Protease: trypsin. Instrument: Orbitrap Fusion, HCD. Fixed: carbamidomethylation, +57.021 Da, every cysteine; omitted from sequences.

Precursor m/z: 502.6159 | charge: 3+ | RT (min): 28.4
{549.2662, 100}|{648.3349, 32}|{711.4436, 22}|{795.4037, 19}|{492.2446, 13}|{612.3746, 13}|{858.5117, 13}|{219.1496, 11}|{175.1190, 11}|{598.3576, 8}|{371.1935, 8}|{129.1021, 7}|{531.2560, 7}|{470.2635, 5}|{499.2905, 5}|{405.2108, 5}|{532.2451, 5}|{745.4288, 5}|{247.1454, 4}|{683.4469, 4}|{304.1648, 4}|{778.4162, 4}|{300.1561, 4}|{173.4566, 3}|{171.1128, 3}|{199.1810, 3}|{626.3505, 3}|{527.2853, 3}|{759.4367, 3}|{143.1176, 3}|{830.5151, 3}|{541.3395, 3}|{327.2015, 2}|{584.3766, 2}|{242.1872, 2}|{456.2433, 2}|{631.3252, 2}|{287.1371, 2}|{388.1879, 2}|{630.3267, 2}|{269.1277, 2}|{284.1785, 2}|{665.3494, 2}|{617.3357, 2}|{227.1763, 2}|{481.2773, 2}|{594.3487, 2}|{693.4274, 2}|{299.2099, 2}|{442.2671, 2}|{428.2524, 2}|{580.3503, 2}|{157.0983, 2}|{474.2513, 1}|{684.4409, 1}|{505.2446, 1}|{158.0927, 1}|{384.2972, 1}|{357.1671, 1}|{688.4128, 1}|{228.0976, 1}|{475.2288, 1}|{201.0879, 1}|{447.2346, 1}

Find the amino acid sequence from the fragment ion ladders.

Precursor m/z 502.6159, charge 3+, neutral mass 1504.826 Da.

y ions, from the C-terminus, starting at water plus a proton (19.018):
y1 175.1190: +156.1012 = R
y2 304.1648: +129.0458 = E
y3 405.2108: +101.0460 = T
y4 492.2446: +87.0338 = S
y5 549.2662: +57.0216 = G
y6 648.3349: +99.0687 = V
y7 795.4037: +147.0688 = F
Last y ion to whole peptide (MH+): 710.43 = a gap that this step does not resolve

b series, read from the N-terminus, beginning at a proton (1.007):
b2 242.1872: +241.1799 = a gap, perhaps K + L/I
b3 299.2099: +57.0227 = G
b5 541.3395: +242.1296 = a gap, perhaps E + L/I, or K + N
b6 612.3746: +71.0351 = A
b7 711.4436: +99.0690 = V
b8 858.5117: +147.0681 = F

Partial sequence: <241.1799>G<242.1296>AVFVGSTER.

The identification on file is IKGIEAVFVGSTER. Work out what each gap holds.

- IK: calculated 241.179, observed 241.1799
- IE: calculated 242.127, observed 242.1296
The peptide's calculated mass is 1504.825 Da.

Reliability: 98%
Marked peaks:
- internal VG-CO, 129.1021
- internal GI-CO, 143.1176
- internal VG, 157.0983
- y1-NH3+, 158.0927
- internal GI, 171.1128
- y1+, 175.1190
- internal EA, 201.0879
- internal VF-CO, 219.1496
- b2+, 242.1872
- internal VF, 247.1454
- y2-NH3+, 287.1371
- b3+, 299.2099
- internal GIE, 300.1561
- y2+, 304.1648
- internal GIEA, 371.1935
- y3-NH3+, 388.1879
- y3+, 405.2108
- internal KGIE, 428.2524
- y9-H2O++, 474.2513
- y4+, 492.2446
- b10-NH3++, 499.2905
- y5-H2O+, 531.2560
- b5+, 541.3395
- y5+, 549.2662
- a6+, 584.3766
- b6+, 612.3746
- y6-H2O+, 630.3267
- y6+, 648.3349
- a7+, 683.4469
- b7-H2O+, 693.4274
- b7+, 711.4436
- y7+, 795.4037
- a8+, 830.5151
- b8+, 858.5117